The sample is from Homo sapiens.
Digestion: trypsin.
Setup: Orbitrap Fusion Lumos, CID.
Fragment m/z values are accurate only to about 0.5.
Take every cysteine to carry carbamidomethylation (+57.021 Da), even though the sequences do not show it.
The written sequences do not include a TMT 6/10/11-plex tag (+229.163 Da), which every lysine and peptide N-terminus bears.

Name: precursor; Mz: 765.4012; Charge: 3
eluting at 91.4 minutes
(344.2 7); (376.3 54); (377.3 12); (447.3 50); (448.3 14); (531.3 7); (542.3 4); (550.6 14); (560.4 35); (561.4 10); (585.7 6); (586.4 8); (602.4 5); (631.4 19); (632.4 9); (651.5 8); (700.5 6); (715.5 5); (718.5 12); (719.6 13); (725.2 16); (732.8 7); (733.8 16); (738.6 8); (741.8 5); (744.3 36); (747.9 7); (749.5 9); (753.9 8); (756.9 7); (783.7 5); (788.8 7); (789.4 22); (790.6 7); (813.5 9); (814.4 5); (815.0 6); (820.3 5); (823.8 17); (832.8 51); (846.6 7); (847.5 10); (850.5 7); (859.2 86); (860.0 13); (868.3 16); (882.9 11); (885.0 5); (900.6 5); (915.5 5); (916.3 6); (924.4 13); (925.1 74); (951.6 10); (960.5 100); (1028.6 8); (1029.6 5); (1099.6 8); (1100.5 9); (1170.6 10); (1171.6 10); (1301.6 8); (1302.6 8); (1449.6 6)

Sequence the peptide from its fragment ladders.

The precursor sits at m/z 765.4012 with charge 3+, so the neutral mass is 2293.182 Da.

The y-ion series, read from the C-terminus, with a start of 19.018 (water plus a proton):
y1 376.3: +357.3 = K(+229.16)
y2 447.3: +71.0 = A
y3 560.4: +113.1 = L/I
y4 631.4: +71.0 = A
y5 718.5: +87.1 = S
y6 846.6: +128.1 = Q
From the last y ion to the intact peptide (MH+): 1447.6 = a gap, left open

b ions: N-terminus first, starting mass one proton (1.007):
b1 344.2: +343.2 = N with the terminal +229.16
b? 813.5: +469.3 = a gap, left open
b? 900.6: +87.1 = S
b? 1028.6: +128.0 = Q
b? 1099.6: +71.0 = A
b? 1170.6: +71.0 = A
b? 1301.6: +131.0 = M

The complement of y 846.6 lies 147.0 from b 1301.6: possibly F, or M(+15.99)

Sequence with mass gaps: N<469.3>SQAAM<147.0>QSALAK. L stands for leucine or isoleucine, which have the same mass.

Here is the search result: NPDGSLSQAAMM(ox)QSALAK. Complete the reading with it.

469.3 = PDGSL (calculated 469.217)
147.0 = M(ox) (calculated 147.035)
Calculated mass 2293.181 Da; observed 2293.182 Da.

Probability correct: 90%
Other contenders: NPDGSLSQAAM(ox)MQSALAK (prob. 5%)
Ions assigned (first sequence): 376.3 y1+, 447.3 y2+, 560.4 y3+, 631.4 y4+, 718.5 y5+, 846.6 y6+, 344.2 b1+, 813.5 b6+, 900.6 b7+, 1028.6 b8+, 1099.6 b9+, 550.6 b9++, 1170.6 b10+, 585.7 b10++, 1301.6 b11+, 651.5 b11++, 725.2 b12++, 832.8 b14++, 868.3 b15++, 924.4 b16++, 859.2 b15-H2O++, 915.5 b16-H2O++, 377.3 y1+ 13C, 448.3 y2+ 13C, 561.4 y3+ 13C, 632.4 y4+ 13C, 814.4 b6+ 13C, 1029.6 b8+ 13C, 1302.6 b11+ 13C